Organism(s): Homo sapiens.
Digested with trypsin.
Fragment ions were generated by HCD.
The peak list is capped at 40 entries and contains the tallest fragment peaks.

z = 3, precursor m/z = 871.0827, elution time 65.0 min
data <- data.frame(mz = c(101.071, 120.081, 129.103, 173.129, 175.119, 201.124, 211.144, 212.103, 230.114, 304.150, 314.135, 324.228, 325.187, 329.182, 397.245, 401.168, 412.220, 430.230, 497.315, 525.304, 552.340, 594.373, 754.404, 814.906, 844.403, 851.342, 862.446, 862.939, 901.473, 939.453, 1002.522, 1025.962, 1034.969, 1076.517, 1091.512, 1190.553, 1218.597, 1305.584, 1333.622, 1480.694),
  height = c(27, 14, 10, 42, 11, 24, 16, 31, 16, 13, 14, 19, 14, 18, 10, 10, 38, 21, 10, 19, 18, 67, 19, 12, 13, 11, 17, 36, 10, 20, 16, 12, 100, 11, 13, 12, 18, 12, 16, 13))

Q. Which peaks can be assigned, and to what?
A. 497.315 is y4, 594.373 is y5 +P, 754.404 is y6 +C[+57.0215], 901.473 is y7 +F, 1002.522 is y8 +T, 1218.597 is y10 +TD, 1333.622 is y11 +D, 1480.694 is y12 +F, 1034.969 is y18^2+, 1091.512 is y19^2+ +L, 201.124 is b2 +SL, 329.182 is b3 +Q, 430.230 is b4 +T, 129.103 is y1-H2O, 1025.962 is y18-H2O^2+, 412.220 is b4-H2O, 525.304 is b5-H2O, 173.129 is a2, 211.144 is LP internal, 212.103 is QT-H2O internal, 230.114 is QT internal, 314.135 is PTD internal, 401.168 is PTDS internal, 101.071 is Imm-Q, 120.081 is Imm-F

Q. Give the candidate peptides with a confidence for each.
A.
  SLQTLPTDSSTFDTDTFC[+57.0215]PPRPK | 0.99

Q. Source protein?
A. Mitochondrial dynamics protein MIEF1 (MIEF1, Q9NQG6), residues 94 to 116.

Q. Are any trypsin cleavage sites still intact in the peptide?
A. Missed cleavages: none.

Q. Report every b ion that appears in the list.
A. b2, b3 and b4.